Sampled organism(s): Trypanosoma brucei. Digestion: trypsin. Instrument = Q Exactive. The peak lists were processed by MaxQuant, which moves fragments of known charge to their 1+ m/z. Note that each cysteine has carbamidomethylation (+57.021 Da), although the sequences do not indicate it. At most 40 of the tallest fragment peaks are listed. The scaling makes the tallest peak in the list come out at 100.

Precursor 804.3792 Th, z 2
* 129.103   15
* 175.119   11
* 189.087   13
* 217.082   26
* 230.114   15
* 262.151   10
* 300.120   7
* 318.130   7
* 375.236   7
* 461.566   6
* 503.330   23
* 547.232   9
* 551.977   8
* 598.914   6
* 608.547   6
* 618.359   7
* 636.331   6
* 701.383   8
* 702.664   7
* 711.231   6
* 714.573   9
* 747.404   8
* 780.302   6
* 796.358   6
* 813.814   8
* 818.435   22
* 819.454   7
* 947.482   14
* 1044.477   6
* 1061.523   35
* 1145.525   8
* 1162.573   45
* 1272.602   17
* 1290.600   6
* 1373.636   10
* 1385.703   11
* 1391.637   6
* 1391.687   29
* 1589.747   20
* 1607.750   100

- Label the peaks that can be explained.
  [(175.119, "y1+"), (262.151, "y2+"), (375.236, "y3+"), (503.330, "y4+"), (618.359, "y5+"), (747.404, "y6+"), (818.435, "y7+"), (947.482, "y8+"), (1061.523, "y9+"), (1162.573, "y10+"), (1391.687, "y12+"), (217.082, "b2+"), (318.130, "b3+"), (547.232, "b5+"), (300.120, "b3-H2O+"), (189.087, "a2+"), (1607.750, "precursor+"), (230.114, "TQ internal")]

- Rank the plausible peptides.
  SETQTNEAEDKLSR
How sure: confident

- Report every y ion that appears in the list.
  y1, y2, y3, y4, y5, y6, y7, y8, y9, y10 and y12.